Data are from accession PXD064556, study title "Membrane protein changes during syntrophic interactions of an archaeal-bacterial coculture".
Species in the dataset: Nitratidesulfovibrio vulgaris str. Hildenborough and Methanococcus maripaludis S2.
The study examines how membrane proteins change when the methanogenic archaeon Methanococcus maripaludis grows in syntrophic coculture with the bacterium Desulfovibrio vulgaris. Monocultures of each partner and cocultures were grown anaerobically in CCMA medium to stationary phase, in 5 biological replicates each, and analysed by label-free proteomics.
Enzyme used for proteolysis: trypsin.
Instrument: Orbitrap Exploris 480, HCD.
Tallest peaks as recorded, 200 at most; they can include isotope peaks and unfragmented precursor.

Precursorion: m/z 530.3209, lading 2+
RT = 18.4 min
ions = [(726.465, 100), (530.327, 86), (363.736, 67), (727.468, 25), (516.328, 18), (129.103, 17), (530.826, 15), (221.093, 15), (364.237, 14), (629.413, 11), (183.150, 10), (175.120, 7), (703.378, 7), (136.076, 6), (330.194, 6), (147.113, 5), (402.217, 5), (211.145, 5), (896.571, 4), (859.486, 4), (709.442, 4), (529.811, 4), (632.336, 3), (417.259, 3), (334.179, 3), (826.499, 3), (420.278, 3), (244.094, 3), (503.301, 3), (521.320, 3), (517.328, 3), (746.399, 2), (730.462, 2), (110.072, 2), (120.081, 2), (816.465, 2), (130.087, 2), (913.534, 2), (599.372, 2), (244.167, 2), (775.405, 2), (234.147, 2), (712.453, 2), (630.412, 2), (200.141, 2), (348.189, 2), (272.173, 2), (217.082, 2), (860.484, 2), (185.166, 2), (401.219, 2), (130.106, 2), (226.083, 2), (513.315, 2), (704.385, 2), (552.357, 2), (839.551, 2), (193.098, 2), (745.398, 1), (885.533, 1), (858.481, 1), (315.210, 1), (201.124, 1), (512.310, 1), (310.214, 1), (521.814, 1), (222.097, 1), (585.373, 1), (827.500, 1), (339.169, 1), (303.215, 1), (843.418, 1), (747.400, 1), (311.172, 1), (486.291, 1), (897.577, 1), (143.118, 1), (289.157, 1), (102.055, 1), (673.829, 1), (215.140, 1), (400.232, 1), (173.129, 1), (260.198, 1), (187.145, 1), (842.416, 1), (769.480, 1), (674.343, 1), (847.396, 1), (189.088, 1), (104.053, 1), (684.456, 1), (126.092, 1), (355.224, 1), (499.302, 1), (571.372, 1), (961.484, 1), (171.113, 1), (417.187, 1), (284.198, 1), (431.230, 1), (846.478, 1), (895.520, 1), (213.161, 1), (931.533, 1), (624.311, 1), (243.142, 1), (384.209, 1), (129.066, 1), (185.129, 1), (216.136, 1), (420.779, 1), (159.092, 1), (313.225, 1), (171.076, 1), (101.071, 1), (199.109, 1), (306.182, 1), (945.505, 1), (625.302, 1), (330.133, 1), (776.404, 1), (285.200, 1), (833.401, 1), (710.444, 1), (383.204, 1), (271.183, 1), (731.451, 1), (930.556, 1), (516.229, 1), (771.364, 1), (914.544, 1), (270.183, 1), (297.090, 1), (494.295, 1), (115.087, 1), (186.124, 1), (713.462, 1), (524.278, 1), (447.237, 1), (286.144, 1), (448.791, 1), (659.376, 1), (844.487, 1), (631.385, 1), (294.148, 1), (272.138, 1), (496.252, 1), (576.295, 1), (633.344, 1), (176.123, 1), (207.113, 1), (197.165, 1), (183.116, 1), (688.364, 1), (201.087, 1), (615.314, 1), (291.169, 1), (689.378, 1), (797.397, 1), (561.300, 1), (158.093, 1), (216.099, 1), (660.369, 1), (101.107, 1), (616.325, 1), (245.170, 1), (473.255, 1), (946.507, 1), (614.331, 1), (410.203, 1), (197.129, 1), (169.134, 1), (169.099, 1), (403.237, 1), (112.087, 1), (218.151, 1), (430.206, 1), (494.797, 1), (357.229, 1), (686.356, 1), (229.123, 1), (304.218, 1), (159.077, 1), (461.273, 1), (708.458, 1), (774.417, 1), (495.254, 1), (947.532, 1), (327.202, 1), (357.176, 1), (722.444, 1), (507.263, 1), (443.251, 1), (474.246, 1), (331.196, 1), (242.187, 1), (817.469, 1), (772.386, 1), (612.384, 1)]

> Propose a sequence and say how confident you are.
{"YGIPIVNKR": 0.99}

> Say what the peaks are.
101.107 -> imm K, 112.087 -> imm R-17, 136.076 -> imm Y, 143.118 -> int GI-28, 158.093 -> y1-17, 171.113 -> int GI, 175.120 -> y1, 176.123 -> y1 isotope, 183.150 -> int IP-28, 185.166 -> int IV-28, 193.098 -> a2, 211.145 -> int IP, 213.161 -> int IV, 221.093 -> b2, 222.097 -> b2 isotope, 303.215 -> y2, 304.218 -> y2 isotope, 306.182 -> a3, 310.214 -> int PIV, 315.210 -> y5^2, 327.202 -> int IVN, 334.179 -> b3, 355.224 -> y6-17^2, 363.736 -> y6^2, 364.237 -> y6^2 isotope, 400.232 -> y3-17, 403.237 -> a4, 417.259 -> y3, 420.278 -> y7^2, 420.779 -> y7^2 isotope, 431.230 -> b4, 448.791 -> y8^2, 499.302 -> y4-17, 516.328 -> y4, 517.328 -> y4 isotope, 521.320 -> prec-18^2, 521.814 -> prec-17^2, 552.357 -> int PIVNK, 612.384 -> y5-17, 629.413 -> y5, 630.412 -> y5 isotope, 709.442 -> y6-17, 710.444 -> y6-17 isotope, 726.465 -> y6, 727.468 -> y6 isotope, 839.551 -> y7, 896.571 -> y8, 897.577 -> y8 isotope
Likely also present: ENIAETLNR [z=2] - 244.094 -> b2, 357.176 -> b3, 632.336 -> y5, 703.378 -> y6, 816.465 -> y7